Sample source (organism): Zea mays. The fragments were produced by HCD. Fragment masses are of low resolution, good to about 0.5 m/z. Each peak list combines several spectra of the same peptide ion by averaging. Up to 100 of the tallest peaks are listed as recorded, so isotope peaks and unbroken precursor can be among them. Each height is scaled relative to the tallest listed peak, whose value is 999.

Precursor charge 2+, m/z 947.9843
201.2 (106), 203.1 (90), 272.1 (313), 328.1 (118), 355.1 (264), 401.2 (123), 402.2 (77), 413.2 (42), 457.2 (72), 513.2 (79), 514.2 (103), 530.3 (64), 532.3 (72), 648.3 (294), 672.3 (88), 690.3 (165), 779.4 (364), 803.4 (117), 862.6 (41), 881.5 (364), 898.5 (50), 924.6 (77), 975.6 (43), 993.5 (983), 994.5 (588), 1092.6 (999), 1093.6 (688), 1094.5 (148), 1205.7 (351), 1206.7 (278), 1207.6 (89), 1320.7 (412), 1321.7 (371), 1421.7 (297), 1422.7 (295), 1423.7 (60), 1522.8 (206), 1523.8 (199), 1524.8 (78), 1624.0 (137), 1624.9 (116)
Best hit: DGVTTTDIVLTMTQMLR
Conf.: near certain, 99%
Mods: none
Elemental formula: C79H139N21O28S2
Calculated mass: 1893.9540 Da
Ions assigned: 1092.6 -> y9 | 993.5 -> y8 | 1093.6 -> y9 13C | 994.5 -> y8 13C | 1320.7 -> y11 | 1321.7 -> y11 13C | 881.5 -> y16-H2O++ | 779.4 -> y6 | 1205.7 -> y10 | 272.1 -> b3 | 1421.7 -> y12 | 1422.7 -> y12 13C | 648.3 -> y5 | 1206.7 -> y10 13C | 355.1 -> b4-H2O | 1522.8 -> y13 | 1523.8 -> y13 13C | 690.3 -> b7 | 1624.0 -> y14 | 401.2 -> y3-H2O | 803.4 -> b8 | 1624.9 -> y14 13C | 672.3 -> b7-H2O | 457.2 -> b5-NH3 | 530.3 -> y4-NH3 | 975.6 -> y8-H2O